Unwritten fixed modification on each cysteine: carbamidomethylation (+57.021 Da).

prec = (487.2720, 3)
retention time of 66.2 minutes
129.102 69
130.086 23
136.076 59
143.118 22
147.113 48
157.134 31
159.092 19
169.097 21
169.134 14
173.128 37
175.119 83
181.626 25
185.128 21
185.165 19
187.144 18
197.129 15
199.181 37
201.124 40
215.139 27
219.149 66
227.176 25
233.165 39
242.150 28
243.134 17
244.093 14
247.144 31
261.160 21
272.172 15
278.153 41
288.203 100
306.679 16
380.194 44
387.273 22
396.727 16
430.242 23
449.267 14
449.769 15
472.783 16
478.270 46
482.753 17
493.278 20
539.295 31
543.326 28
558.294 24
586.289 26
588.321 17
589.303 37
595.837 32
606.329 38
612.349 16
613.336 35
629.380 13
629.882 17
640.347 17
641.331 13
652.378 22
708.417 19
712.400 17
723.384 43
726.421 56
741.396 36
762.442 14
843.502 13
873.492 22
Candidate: IEHIFTLQTVMK - high, 99%
PTMs: none
Elemental formula: C67H110N16O18S
Theoretical neutral mass: 1458.7905 Da
Error: +2.5 ppm
Matched intensity: 31%
Bond coverage: 9 of 11
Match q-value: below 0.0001
Protein match: FAST kinase domain-containing protein 2 (Fastkd2, G3HDK4)
Precursor neutral mass: 1458.794 Da
Order not fixed by the main ion series: I1-E2, T9-V10
Identified fragments: 129.10 (y1-H2O); 130.09 (y1-NH3); 147.11 (y1); 215.14 (a2); 243.13 (b2); 247.14 (b4++); 278.15 (y2); 380.19 (b3); 478.27 (y4); 493.28 (b4); 588.32 (y5-H2O); 589.30 (y5-NH3); 606.33 (y5); 612.35 (a5); 640.35 (b5); 723.38 (b6-H2O); 741.40 (b6)

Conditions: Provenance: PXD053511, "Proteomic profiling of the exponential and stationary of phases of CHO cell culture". Sample organism: Cricetulus griseus. Sample conditions: strain: CHO-K1GS (non-antibody producing); material: cell pellet; medium: CD FortiCHO with 4 mM L-glutamine; treatment: cycloheximide before harvest; dose: 100 µg/ml for 5 min; time: 96 h (exponential phase). The proteins had been digested by trypsin. MS/MS on Orbitrap Eclipse, fragmentation by HCD.